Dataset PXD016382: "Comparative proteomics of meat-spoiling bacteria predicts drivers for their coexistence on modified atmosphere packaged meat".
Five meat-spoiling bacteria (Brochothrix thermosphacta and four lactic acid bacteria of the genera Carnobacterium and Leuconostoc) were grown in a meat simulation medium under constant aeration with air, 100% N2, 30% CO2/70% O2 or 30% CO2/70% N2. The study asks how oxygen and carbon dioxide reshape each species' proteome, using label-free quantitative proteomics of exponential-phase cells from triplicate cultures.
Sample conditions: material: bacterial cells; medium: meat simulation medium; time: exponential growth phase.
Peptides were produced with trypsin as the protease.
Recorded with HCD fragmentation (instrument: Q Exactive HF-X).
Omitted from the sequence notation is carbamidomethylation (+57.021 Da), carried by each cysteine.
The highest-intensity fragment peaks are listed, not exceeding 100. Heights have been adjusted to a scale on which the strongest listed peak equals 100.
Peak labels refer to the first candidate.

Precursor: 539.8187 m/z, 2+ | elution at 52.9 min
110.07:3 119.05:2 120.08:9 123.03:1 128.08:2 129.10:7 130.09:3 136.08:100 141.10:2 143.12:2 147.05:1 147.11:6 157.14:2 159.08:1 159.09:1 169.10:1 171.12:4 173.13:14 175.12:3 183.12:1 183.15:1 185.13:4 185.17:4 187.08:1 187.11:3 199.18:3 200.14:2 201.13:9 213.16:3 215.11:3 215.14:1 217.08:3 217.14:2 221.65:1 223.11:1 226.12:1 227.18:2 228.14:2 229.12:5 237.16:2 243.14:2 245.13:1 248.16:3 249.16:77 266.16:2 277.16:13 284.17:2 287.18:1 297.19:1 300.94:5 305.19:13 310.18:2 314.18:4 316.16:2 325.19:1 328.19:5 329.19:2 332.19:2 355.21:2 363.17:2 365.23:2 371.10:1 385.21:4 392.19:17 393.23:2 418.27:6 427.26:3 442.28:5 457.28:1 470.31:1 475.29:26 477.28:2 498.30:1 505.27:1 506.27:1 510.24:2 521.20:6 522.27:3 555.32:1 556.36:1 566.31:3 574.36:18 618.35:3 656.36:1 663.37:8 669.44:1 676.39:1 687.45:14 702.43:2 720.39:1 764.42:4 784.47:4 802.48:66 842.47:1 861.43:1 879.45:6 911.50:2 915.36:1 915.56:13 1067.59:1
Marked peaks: 129.10 y(1)-H2O, 130.09 y(1)-NH3, 136.08 imm. Y, 143.12 internal GL-CO, 147.11 y(1), 159.08 internal GT, 171.12 internal GL, 185.17 internal LV-CO, 201.13 internal LD-CO, 213.16 internal LV, 228.14 internal GLG, 229.12 internal LD, 248.16 y(2), 249.16 a(2), 277.16 b(2), 287.18 y(3)-H2O, 305.19 y(3), 328.19 internal DLV, 329.19 internal GLGT, 385.21 internal DLVG, 392.19 b(3), 393.23 y(8)-NH3++, 418.27 y(4), 457.28 y(5)-H2O, 475.29 y(5), 477.28 a(4), 505.27 b(4), 556.36 y(6)-H2O, 574.36 y(6), 669.44 y(7)-H2O, 687.45 y(7), 784.47 y(8)-H2O, 802.48 y(8), 915.56 y(9)
Putative peptide: YLDLVGLGTK
Probability: 0.99
Modifications: none; Matched intensity: 73%; Bond coverage: 9 of 9; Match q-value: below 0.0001